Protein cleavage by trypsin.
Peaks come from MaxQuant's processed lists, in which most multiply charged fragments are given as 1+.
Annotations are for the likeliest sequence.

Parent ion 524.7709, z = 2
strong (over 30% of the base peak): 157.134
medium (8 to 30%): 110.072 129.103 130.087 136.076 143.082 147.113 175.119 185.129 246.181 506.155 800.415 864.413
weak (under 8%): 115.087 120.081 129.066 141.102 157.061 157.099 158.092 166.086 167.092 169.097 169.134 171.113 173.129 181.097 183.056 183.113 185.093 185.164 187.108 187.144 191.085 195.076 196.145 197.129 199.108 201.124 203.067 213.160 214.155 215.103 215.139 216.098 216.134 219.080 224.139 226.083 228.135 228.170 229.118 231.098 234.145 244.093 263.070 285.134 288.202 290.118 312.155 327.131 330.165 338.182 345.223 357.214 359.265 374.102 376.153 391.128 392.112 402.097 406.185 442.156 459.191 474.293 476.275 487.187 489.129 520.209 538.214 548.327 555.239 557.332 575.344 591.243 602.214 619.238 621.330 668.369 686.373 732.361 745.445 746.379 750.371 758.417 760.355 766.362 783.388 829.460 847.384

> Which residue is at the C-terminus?
Lysine, i.e. K.

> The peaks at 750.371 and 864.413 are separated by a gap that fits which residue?
The spacing of 114.042 matches asparagine (N), whose residue mass is 114.043.

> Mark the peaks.
147.113 y1 +K; 246.181 y2 +V; 359.265 y3 +L; 474.293 y4 +D; 621.330 y5 +M(ox); 750.371 y6 +E; 864.413 y7 +N; 185.129 b2 +AL; 129.103 y1-18; 130.087 y1-17; 228.170 y2-18; 557.332 y5-64; 686.373 y6-64; 732.361 y6-18; 800.415 y7-64; 847.384 y7-17; 157.134 a2; 374.102 int(EM(ox)D-18); 376.153 int(M(ox)DL); 391.128 int(NEM(ox)); 392.112 int(EM(ox)D); 506.155 int(NEM(ox)D)

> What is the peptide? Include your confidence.
ALNEM(ox)DLVK
Conf.: confident
Runners-up: nothing close